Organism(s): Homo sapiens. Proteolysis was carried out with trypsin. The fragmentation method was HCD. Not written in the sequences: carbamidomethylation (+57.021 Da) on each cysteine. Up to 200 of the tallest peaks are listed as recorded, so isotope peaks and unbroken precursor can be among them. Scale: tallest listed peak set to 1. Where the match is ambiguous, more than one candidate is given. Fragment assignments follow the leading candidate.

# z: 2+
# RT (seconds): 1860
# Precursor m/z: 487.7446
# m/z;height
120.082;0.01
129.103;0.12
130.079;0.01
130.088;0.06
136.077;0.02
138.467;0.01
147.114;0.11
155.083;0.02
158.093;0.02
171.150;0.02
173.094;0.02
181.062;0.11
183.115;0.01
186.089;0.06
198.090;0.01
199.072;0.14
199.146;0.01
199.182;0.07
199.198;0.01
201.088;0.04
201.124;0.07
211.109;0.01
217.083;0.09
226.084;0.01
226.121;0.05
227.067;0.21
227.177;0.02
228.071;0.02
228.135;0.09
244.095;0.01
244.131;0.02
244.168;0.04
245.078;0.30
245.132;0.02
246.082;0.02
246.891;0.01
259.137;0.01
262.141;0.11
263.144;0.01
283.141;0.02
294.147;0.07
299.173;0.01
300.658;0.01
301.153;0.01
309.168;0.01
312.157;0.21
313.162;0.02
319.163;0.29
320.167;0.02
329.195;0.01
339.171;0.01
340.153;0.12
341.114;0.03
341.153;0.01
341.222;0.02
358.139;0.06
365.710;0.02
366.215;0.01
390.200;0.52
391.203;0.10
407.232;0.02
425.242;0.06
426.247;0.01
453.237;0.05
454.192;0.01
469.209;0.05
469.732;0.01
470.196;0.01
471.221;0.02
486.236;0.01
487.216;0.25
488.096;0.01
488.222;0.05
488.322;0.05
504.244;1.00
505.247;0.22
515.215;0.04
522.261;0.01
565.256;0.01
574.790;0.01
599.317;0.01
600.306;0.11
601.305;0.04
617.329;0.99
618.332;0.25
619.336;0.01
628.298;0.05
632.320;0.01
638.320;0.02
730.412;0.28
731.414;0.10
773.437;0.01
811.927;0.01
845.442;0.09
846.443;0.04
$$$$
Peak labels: y1-H2O at 129.103, y1-NH3 at 130.088, y1 at 147.114, int(NA-CO) at 158.093, int(NA) at 186.089, int(IL-CO) at 199.182, a2 at 217.083, b2-H2O at 227.067, int(IL) at 227.177, b2-H2O isotope at 228.071, int(LN) at 228.135, int(AGD) at 244.095, y2-H2O at 244.131, b2 at 245.078, b2 isotope at 246.082, y2 at 262.141, y2 isotope at 263.144, int(LNA) at 299.173, y6-NH3++ at 300.658, y3-H2O at 301.153, y6++ at 309.168, y3 at 319.163, y3 isotope at 320.167, b3-H2O at 340.153, b3-H2O isotope at 341.153, int(ILN) at 341.222, int(NAGD) at 358.139, y7++ at 365.710, y7++ isotope at 366.215, y4 at 390.200, y4 isotope at 391.203, b4-H2O at 453.237, y5 at 504.244, y5 isotope at 505.247, y6-H2O at 599.317, y6-NH3 at 600.306, y6-NH3 isotope at 601.305, y6 at 617.329, y6 isotope at 618.332, y6 2nd isotope at 619.336, b6-H2O at 638.320, y7 at 730.412, y7 isotope at 731.414, y8 at 845.442, y8 isotope at 846.443
First choice: EDILNAGDK
Probability correct: 99%
Precursor mass error: +3.1 ppm
Cleavages seen: 8 of 8
Organism: Homo sapiens
Order not fixed by the main ion series: none